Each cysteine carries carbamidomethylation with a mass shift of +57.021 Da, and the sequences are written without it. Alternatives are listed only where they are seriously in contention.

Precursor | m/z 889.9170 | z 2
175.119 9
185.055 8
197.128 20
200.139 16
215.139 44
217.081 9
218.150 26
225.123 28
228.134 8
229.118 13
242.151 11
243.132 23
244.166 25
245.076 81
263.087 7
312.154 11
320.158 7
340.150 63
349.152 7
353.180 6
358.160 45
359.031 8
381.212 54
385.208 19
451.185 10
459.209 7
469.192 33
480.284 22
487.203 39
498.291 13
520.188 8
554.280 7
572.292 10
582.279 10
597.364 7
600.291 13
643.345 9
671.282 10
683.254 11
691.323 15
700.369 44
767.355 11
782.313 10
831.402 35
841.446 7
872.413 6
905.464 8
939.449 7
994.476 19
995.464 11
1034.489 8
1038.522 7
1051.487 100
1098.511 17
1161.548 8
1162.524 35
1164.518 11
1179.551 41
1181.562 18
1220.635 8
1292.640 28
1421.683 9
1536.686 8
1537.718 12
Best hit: ELDELQGYMGYVYAK
Est. probability: 0.99
Competing matches: -
Mods: none | Calculated monoisotopic mass: 1777.8233 Da | Mass error: -2.2 ppm | Bond coverage: 12 of 14 | From protein: Glycine--tRNA ligase beta subunit (glyS, O67898) | Organism: Aquifex aeolicus | Neutral mass: 1777.819 Da | Residues the ladder does not order: E1-L2, A14-K15
Marked peaks: 218.15 (y2); 381.21 (y3); 480.28 (y4); 643.35 (y5); 700.37 (y6); 831.40 (y7); 994.48 (y8); 1051.49 (y9); 1179.55 (y10); 1292.64 (y11); 1421.68 (y12); 1536.69 (y13); 243.13 (b2); 358.16 (b3); 487.20 (b4); 600.29 (b5); 200.14 (y2-H2O); 1162.52 (y10-NH3); 225.12 (b2-H2O); 340.15 (b3-H2O); 469.19 (b4-H2O); 582.28 (b5-H2O); 767.36 (b7-H2O); 215.14 (a2); 459.21 (a4); 572.29 (a5); 217.08 (internal-DE-CO); 229.12 (internal-LD); 242.15 (internal-LQ); 245.08 (internal-DE); 320.16 (internal-GYV); 349.15 (internal-QGY)

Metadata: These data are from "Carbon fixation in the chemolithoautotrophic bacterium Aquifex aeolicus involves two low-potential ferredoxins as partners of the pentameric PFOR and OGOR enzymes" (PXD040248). Source species: Aquifex aeolicus. Experimental condition: strain: VF5; material: cells; medium: SME mineral medium with H2/CO2 and thiosulfate; time: late exponential phase; extract: soluble fraction. Protein digestion was performed with trypsin. Data were collected with HCD fragmentation on Q Exactive.